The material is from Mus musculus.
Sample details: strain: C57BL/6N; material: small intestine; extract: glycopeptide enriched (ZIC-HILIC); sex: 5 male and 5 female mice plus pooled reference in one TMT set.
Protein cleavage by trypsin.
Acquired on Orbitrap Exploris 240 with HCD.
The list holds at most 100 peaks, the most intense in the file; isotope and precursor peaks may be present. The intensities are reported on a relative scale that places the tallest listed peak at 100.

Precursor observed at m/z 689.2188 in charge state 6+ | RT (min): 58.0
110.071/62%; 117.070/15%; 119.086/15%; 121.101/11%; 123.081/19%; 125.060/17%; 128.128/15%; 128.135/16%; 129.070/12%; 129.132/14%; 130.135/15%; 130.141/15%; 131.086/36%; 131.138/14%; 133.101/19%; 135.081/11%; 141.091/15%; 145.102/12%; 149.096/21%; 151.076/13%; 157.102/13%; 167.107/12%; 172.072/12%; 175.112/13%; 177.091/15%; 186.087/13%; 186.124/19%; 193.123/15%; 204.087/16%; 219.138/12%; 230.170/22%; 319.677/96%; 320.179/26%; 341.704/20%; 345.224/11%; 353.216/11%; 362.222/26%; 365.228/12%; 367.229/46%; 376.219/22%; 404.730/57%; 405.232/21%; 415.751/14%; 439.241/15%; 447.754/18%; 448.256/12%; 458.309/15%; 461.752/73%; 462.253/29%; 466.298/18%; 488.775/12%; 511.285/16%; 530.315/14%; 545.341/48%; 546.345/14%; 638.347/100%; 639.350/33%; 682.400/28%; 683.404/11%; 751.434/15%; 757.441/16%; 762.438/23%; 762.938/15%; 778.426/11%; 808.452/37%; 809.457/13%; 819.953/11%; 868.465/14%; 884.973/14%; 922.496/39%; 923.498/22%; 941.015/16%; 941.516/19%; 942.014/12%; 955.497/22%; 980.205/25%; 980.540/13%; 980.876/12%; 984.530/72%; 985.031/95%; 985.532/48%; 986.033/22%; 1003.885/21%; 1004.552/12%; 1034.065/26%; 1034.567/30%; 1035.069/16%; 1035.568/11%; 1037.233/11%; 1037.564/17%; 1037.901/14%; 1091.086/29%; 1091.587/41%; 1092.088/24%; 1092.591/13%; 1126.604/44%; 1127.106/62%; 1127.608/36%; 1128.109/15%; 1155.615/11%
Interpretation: (+229.16)-HVGDLGNVTAGK(+229.16)DGVANVSIEDRVISLSGEHSIIGR [99%]
Chemical formula: C171[13C]8H299N51[15N]2O58 | Calculated monoisotopic mass: 4129.2286 Da | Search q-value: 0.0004 | Source protein: Superoxide dismutase [Cu-Zn] (Sod1, P08228) | Residues: 81-116 | Protein's organism: Mus musculus | Observed mass: 4129.269 Da
Peaks accounted for: 110.07 imm H | 128.13 tag reporter | 128.14 tag reporter | 129.13 tag reporter | 130.14 tag reporter | 130.14 tag reporter | 131.14 tag reporter | 172.07 internal GN | 186.09 internal AN | 230.17 tag ion | 319.68 b4²⁺ | 320.18 b4²⁺+i | 341.70 y6²⁺ | 345.22 y3 | 367.23 b1 | 376.22 b5²⁺ | 404.73 b6²⁺ | 405.23 b6²⁺+i | 458.31 y4 | 461.75 b7²⁺ | 462.25 b7²⁺+i | 466.30 b2 | 511.29 b8²⁺ | 530.32 internal GK(+229.16)D | 545.34 y5 | 546.35 y5+i | 638.35 b4 | 639.35 b4+i | 682.40 y6 | 683.40 y6+i | 751.43 b5 | 762.44 y14²⁺ | 762.94 y14²⁺+i | 808.45 b6 | 809.46 b6+i | 819.95 y15²⁺ | 868.47 y8 | 922.50 b7 | 923.50 b7+i | 941.02 y17²⁺ | 941.52 y17²⁺+i | 942.01 y17²⁺+2i | 955.50 y9 | 984.53 y18²⁺ | 985.03 y18²⁺+i | 985.53 y18²⁺+2i | 986.03 y18²⁺+3i | 1034.07 y19²⁺ | 1034.57 y19²⁺+i | 1035.07 y19²⁺+2i | 1035.57 y19²⁺+3i | 1037.23 y28³⁺ | 1037.56 y28³⁺+i | 1037.90 y28³⁺+2i | 1091.09 y20²⁺ | 1091.59 y20²⁺+i | 1092.09 y20²⁺+2i | 1092.59 y20²⁺+3i | 1126.60 y21²⁺ | 1127.11 y21²⁺+i | 1127.61 y21²⁺+2i | 1128.11 y21²⁺+3i | 1155.62 y11